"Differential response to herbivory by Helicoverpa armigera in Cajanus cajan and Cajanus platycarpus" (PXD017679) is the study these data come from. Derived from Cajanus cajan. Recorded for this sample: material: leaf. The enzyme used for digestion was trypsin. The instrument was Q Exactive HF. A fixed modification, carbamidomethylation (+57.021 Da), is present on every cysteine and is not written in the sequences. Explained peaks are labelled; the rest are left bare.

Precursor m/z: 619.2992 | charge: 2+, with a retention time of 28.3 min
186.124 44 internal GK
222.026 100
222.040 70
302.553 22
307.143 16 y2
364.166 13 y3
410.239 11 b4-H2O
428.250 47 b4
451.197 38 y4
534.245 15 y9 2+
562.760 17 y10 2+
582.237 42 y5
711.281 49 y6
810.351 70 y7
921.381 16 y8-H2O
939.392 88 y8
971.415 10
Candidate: LGKEVEMSGCK [high]
Modified residues: only the fixed ones | Cleavages seen: 9 of 10 | Observed mass: 1236.584 Da | Order taken from the database: C10-K11